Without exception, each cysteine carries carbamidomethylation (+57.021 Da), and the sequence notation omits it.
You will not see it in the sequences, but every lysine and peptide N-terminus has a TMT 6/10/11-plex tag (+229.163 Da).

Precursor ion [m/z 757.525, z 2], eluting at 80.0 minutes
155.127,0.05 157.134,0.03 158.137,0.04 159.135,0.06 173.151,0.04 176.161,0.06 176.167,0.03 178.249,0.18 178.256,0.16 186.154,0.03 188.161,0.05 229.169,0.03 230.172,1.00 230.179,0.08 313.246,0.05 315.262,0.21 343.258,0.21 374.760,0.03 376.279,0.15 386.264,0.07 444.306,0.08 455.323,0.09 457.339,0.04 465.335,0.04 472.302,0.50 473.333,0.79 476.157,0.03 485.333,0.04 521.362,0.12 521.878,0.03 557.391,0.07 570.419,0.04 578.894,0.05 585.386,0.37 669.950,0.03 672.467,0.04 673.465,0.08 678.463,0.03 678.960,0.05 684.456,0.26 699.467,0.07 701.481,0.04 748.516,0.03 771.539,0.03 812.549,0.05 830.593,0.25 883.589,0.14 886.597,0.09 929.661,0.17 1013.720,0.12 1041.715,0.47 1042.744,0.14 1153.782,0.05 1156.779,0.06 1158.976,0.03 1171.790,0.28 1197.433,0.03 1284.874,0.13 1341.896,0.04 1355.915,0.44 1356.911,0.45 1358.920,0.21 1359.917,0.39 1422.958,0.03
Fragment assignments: y1 at 376.279 | y2 at 473.333 | y3 at 830.593 | y4 at 929.661 | y4(2+) at 465.335 | y5 at 1042.744 | y5(2+) at 521.878 | y6 at 1171.790 | b1 at 343.258 | b2 at 472.302 | b3 at 585.386 | b4 at 684.456 | b5 at 1041.715 | b5(2+) at 521.362 | y2-18 at 455.323 | y6-18 at 1153.782 | a1 at 315.262 | a2 at 444.306 | a3 at 557.391 | a5 at 1013.720 | precursor-18(2+) at 748.516 | int(VK) at 457.339 | int(IVK) at 570.419 | int(EIVK) at 699.467 | cleaved tag at 230.172
Candidate peptides:
#1 IEIVKPK (98%)
Modifications: only the fixed ones | Chemical formula: C63[13C]12H131N12[15N]3O16 | Monoisotopic mass: 1513.0212 Da | Explained intensity: 62% | Backbone bonds with an ion: 6 of 6 | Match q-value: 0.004 | Source protein: Type III pantothenate kinase (coaX, B8FZE5) | Protein positions: 171-177

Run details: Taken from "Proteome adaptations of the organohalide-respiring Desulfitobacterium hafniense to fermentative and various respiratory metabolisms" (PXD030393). The sample under study is from Desulfitobacterium hafniense DCB-2. Conditions of this sample: strain: DCB-2; material: cells; extract: OFF-Gel peptide fraction; fraction: 11. The protein sample was treated with trypsin for digestion. Fragment spectra were generated by HCD and measured on Orbitrap Fusion Lumos.